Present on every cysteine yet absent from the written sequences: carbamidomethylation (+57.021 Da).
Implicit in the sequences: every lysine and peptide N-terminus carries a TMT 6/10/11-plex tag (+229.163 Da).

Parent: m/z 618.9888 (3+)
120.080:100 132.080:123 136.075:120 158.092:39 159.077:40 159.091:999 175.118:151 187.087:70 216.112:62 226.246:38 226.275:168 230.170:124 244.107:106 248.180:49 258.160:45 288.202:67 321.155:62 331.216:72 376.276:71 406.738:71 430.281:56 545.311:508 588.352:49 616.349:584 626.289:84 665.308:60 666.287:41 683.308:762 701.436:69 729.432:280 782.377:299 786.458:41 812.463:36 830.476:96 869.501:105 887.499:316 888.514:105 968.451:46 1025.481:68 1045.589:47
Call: TVDALTGWVGSSNYR - firm, 99%
PTMs: only the fixed ones | Elemental formula: C79[13C]4H128N21[15N]O26 | Calculated mass: 1853.9475 Da | Protein: Isoform 3 of CLIP-associating protein 2 (CLASP2, O75122-3) | Residues: 51-65 | Residues the ladder does not order: S11-Y14
Identified fragments: immonium Y (136.075), y1-NH3 (158.092), internal TG (159.077), immonium W (159.091), y1 (175.118), internal GW-CO (216.112), cleaved tag (230.170), internal GW (244.107), y2-NH3 (321.155), b1 (331.216), b2 (430.281), b3 (545.311), a4 (588.352), b4 (616.349), y5 (626.289), y6-NH3 (666.287), y6 (683.308), a5 (701.436), b5 (729.432), y7 (782.377), b6-H2O (812.463), b6 (830.476), b7 (887.499), y8 (968.451), y9 (1025.481)

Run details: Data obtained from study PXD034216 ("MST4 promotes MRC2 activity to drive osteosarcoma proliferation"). Species of origin: Homo sapiens. Conditions of this sample: strain: SaOS-2; material: osteosarcoma cells; tmt mix: MST4 overexpression and empty vector control, three replicates each. Digest: trypsin. The instrument was Orbitrap Fusion, and the fragmentation method was HCD.